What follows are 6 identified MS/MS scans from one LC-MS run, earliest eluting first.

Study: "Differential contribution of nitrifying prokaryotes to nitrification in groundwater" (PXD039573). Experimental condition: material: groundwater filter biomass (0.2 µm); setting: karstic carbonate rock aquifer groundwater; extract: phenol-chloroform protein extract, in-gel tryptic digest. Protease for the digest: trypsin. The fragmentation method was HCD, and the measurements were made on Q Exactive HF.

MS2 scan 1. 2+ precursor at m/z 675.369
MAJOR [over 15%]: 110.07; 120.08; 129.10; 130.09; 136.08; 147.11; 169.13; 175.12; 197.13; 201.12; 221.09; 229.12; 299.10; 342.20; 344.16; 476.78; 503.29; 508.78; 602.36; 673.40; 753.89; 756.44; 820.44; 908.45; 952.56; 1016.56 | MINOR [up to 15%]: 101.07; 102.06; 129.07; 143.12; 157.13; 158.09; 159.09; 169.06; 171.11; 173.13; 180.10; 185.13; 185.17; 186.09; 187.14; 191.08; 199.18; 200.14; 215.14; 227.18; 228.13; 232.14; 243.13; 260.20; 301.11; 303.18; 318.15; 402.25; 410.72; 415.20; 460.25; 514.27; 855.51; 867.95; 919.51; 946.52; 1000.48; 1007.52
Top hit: YGIPVM[Oxidation]AVTAVGR
Match probability: 99%
Ion assignments: 136.08 is Imm-Y, 158.09 is y1-NH3, 175.12 is y1, 221.09 is b2, 228.13 is internal-AVG, 232.14 is y2, 318.15 is internal-VM[Oxidation]A, 344.16 is internal-PVM[Oxidation], 402.25 is y4, 410.72 is y8^2+, 415.20 is internal-PVM[Oxidation]A, 460.25 is y9^2+, 476.78 is y10-CH4SO^2+, 503.29 is y5, 508.78 is y10^2+, 514.27 is internal-PVM[Oxidation]AV, 602.36 is y6, 673.40 is y7, 756.44 is y8-CH4SO, 820.44 is y8, 855.51 is y9-CH4SO, 919.51 is y9, 952.56 is y10-CH4SO, 1016.56 is y10

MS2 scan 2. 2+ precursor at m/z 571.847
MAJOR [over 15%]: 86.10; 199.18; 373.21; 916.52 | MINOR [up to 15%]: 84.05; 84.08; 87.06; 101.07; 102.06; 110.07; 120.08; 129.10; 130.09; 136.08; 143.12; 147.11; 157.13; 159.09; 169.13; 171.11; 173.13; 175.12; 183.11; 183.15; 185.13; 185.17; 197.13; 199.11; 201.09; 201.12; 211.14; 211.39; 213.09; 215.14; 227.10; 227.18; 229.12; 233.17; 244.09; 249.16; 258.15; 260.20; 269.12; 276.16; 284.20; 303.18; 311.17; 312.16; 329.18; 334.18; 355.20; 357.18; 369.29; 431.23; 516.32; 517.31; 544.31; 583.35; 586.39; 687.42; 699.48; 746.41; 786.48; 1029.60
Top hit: ILGLYPIPEK
Match probability: 99%
Ion assignments: 84.05 is Imm-E-H2O, 84.08 is Imm-K-NH3, 86.10 is Imm-L/I, 102.06 is Imm-E, 129.10 is y1-H2O, 130.09 is y1-NH3, 136.08 is Imm-Y, 143.12 is internal-LG-CO, 147.11 is y1, 171.11 is internal-LG, 183.15 is internal-PI-CO, 199.11 is internal-PE-CO, 199.18 is a2, 211.14 is internal-PI, 227.10 is internal-PE, 227.18 is b2, 258.15 is y2-H2O, 276.16 is y2, 284.20 is b3, 334.18 is internal-GLY, 355.20 is y3-H2O, 373.21 is y3, 431.23 is internal-GLYP, 583.35 is y5, 746.41 is y6, 916.52 is y8, 1029.60 is y9

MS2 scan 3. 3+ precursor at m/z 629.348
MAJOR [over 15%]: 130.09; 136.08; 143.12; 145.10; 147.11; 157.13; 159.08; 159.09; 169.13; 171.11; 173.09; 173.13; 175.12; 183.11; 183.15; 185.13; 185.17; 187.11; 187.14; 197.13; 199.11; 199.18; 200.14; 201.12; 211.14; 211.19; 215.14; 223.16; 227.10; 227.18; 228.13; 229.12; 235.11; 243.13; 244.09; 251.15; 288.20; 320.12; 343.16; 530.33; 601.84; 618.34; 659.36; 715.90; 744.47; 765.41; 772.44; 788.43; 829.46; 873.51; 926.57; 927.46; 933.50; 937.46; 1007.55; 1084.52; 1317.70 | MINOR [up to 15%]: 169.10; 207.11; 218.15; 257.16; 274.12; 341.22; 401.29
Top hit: VENLLDNSKETIELLR
Match probability: 99%
Ion assignments: 175.12 is y1, 201.12 is a2, 229.12 is b2, 288.20 is y2, 341.22 is internal-NLL, 343.16 is b3, 401.29 is y3, 530.33 is y4, 601.84 is y10^2+, 659.36 is y11^2+, 715.90 is y12^2+, 744.47 is y6, 772.44 is y13^2+, 829.46 is y14^2+, 873.51 is y7, 1317.70 is y11

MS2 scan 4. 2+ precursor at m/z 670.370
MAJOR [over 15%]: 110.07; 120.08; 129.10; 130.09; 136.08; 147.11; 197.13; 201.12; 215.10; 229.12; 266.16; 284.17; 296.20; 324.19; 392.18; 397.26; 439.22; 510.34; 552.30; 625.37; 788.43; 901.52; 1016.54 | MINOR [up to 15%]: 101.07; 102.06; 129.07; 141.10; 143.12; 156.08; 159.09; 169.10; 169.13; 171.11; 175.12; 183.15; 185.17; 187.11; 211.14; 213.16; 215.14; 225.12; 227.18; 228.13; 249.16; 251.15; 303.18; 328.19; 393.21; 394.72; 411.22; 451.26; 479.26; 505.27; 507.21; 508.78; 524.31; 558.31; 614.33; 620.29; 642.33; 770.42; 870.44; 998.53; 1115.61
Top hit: [Gln->pyro-Glu]-QIVDLYDLIHK
Match probability: 99%
Ion assignments: 101.07 is Imm-Q, 110.07 is Imm-H, 129.10 is y1-H2O, 130.09 is y1-NH3, 136.08 is Imm-Y, 147.11 is y1, 185.17 is internal-IV-CO, 187.11 is internal-VD-CO, 197.13 is a2, 201.12 is internal-DL-CO, 213.16 is internal-IV, 215.10 is internal-VD, 225.12 is b2, 227.18 is internal-LI, 229.12 is internal-DL, 251.15 is internal-IH, 266.16 is y2-H2O, 284.17 is y2, 296.20 is a3, 324.19 is b3, 328.19 is internal-IVD, 392.18 is internal-DLY, 394.72 is y6^2+, 397.26 is y3, 411.22 is a4, 439.22 is b4, 451.26 is y7^2+, 479.26 is internal-DLIH, 505.27 is internal-LYDL, 507.21 is internal-DLYD, 508.78 is y8^2+, 510.34 is y4, 524.31 is a5, 552.30 is b5, 558.31 is y9^2+, 625.37 is y5, 770.42 is y6-H2O, 788.43 is y6, 901.52 is y7, 998.53 is y8-H2O, 1016.54 is y8, 1115.61 is y9

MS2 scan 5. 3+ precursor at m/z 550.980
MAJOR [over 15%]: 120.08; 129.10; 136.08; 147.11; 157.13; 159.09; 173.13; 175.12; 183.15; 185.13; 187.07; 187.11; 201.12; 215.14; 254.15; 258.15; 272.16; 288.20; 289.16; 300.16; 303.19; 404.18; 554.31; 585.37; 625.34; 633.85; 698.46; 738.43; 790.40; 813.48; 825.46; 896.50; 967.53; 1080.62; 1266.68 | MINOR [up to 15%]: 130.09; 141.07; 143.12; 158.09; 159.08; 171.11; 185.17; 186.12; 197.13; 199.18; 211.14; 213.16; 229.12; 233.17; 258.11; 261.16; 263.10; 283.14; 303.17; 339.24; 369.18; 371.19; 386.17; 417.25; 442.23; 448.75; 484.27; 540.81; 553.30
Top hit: LASIGELAASIAHEIR
Match probability: 99%
Ion assignments: 141.07 is internal-AS-H2O, 143.12 is internal-IG-CO, 157.13 is a2, 158.09 is y1-NH3, 159.08 is internal-AS, 171.11 is internal-IG, 173.13 is internal-SI-CO, 175.12 is y1, 185.13 is b2, 187.07 is internal-GE, 201.12 is internal-SI, 254.15 is b3-H2O, 258.15 is internal-SIG, 272.16 is b3, 288.20 is y2, 300.16 is internal-IGE, 371.19 is internal-GELA, 417.25 is y3, 448.75 is y8^2+, 484.27 is y9^2+, 540.81 is y10^2+, 553.30 is b6-H2O, 554.31 is y4, 625.34 is y5, 633.85 is y12^2+, 738.43 is y6, 825.46 is y7, 896.50 is y8, 967.53 is y9, 1080.62 is y10, 1266.68 is y12

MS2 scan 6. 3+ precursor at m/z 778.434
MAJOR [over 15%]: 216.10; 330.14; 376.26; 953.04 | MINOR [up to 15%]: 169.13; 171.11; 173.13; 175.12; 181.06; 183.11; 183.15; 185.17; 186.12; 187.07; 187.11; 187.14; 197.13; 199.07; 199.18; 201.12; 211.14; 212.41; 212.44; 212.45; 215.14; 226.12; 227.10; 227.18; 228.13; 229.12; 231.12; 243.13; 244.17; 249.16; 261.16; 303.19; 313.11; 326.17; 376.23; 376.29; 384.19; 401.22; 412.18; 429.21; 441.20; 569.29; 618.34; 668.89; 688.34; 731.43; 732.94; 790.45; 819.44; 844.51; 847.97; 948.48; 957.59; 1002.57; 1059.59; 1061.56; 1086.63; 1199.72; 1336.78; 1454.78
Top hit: SQNVPIDDKHIEIIIAQMLR
Match probability: 99%
Ion assignments: 169.13 is internal-VP-CO, 175.12 is y1, 183.15 is internal-PI-CO, 197.13 is internal-VP, 199.07 is b2-NH3, 199.18 is internal-II-CO, 201.12 is internal-ID-CO, 211.14 is internal-PI, 215.14 is internal-IE-CO, 216.10 is b2, 227.18 is internal-II, 229.12 is internal-ID, 243.13 is internal-IE, 313.11 is b3-NH3, 326.17 is internal-PID, 330.14 is b3, 401.22 is a4, 412.18 is b4-NH3, 429.21 is b4, 441.20 is internal-PIDD, 569.29 is internal-PIDDK, 618.34 is y5, 668.89 is y11^2+, 731.43 is y6, 732.94 is y12^2+, 790.45 is y13^2+, 844.51 is y7, 847.97 is y14^2+, 953.04 is y16^2+, 957.59 is y8, 1002.57 is y17^2+, 1059.59 is y18^2+, 1086.63 is y9, 1199.72 is y10, 1336.78 is y11